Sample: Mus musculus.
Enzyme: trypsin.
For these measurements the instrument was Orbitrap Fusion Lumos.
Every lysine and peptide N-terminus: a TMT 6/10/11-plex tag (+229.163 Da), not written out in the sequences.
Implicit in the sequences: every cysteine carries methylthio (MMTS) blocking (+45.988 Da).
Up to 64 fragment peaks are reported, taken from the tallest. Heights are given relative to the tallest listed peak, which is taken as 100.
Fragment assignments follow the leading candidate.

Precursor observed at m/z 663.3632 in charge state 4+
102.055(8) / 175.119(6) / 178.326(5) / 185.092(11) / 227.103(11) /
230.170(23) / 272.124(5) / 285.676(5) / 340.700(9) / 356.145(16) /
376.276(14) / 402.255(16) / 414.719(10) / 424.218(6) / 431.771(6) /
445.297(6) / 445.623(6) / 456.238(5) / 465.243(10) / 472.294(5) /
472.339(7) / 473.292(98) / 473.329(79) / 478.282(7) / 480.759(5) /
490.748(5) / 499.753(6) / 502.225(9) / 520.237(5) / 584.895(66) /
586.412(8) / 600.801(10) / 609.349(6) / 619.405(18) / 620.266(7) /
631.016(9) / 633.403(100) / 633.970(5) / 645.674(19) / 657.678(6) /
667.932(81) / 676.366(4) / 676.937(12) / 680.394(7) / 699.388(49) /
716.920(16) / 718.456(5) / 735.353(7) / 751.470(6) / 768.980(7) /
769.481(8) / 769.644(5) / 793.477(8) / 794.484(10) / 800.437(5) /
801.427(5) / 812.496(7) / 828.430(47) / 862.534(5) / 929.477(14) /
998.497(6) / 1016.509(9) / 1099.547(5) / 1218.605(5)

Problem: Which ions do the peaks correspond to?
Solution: 376.276 y1 +K, 473.329 y2 +P, 586.412 y3 +I, 472.339 y4(2+) +K, 584.895 y6(2+) +PQ, 716.920 y8(2+) +PS(+79.97), 478.282 y8(3+), 402.255 b2 +TA, 473.292 b3 +A, 699.388 b5 +PE, 828.430 b6 +E, 929.477 b7 +T, 1016.509 b8 +S, 1218.605 b10 +TT, 619.405 y7-H3PO4(2+), 667.932 y8-H3PO4(2+), 718.456 y9-H3PO4(2+), 768.980 y10-H3PO4(2+), 812.496 y11-H3PO4(2+), 998.497 b8-H2O, 1099.547 b9-H2O, 445.297 a3, 800.437 a6, 227.103 internal PE, 356.145 internal PEE, 102.055 E immonium, 230.170 intact tag, 769.481 y10-H3PO4(2+) M+1

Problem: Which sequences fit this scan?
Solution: TAAPEETSTTPS(+79.97)PQKIPK, 99%

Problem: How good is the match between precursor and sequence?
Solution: The expected m/z is 663.3632, making the error +0.1 ppm.